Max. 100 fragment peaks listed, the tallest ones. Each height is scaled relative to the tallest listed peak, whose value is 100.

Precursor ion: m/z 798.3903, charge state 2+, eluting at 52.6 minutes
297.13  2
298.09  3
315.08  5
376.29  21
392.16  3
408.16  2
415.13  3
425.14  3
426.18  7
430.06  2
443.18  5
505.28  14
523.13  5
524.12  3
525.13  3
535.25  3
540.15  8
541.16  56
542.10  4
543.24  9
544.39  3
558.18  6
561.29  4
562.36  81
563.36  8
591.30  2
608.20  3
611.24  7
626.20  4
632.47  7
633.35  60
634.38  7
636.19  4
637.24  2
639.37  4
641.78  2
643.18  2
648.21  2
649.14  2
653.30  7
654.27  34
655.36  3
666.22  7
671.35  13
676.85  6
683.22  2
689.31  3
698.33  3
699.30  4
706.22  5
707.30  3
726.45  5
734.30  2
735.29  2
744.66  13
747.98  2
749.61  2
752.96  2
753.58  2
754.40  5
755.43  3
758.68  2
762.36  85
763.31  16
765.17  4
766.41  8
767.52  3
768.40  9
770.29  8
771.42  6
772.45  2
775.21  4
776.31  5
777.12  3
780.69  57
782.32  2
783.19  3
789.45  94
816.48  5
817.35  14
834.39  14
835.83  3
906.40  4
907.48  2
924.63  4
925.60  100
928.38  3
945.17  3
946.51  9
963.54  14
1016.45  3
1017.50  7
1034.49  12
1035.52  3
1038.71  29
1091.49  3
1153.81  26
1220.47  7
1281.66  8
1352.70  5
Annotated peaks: 297.13 (b3-H2O+), 298.09 (b3-NH3+), 315.08 (b3+), 376.29 (y1+), 415.13 (a4+), 425.14 (b4-H2O+), 426.18 (b4-NH3+), 443.18 (b4+), 505.28 (y2+), 540.15 (b5-H2O+), 541.16 (b5-NH3+), 542.10 (b5-NH3+ 13C), 558.18 (b5+), 562.36 (y3+), 563.36 (y3+ 13C), 633.35 (y4+), 634.38 (y4+ 13C), 653.30 (b6-H2O+), 654.27 (b6-NH3+), 655.36 (b6-NH3+ 13C), 671.35 (b6+), 762.36 (y5+), 763.31 (y5+ 13C), 789.45 (prec-H2O++), 817.35 (b7-NH3+), 834.39 (b7+), 925.60 (y6+), 946.51 (b8-NH3+), 963.54 (b8+), 1016.45 (b9-H2O+), 1017.50 (b9-NH3+), 1034.49 (b9+), 1035.52 (b9+ 13C), 1038.71 (y7+), 1091.49 (b10+), 1153.81 (y8+), 1220.47 (b11+), 1281.66 (y9+), 1352.70 (y10+)
ID: QDAQDLYEAGEK[+229.1629], secure
Modified residues: a TMT 6/10/11-plex tag on K12 | Chemical formula: C65[13C]4H107N16[15N]O26 | Precursor mass error: -1.1 ppm | Matched intensity: 73% | Bonds covered: 10 of 11 | Neutral mass: 1594.766 Da

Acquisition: The material is from Homo sapiens. Sample details: material: bronchoalveolar lavage fluid supernatant; mixed groups: active TB pretreatment and end of treatment in one TMT set; extract: albumin and IgG depleted, C18 StageTip fractionated peptides; fraction: fraction 1. For digestion, trypsin was used. The peptide ions were fragmented by CID; the mass spectrometer was Orbitrap Fusion Lumos. Fragment m/z values are accurate only to about 0.5.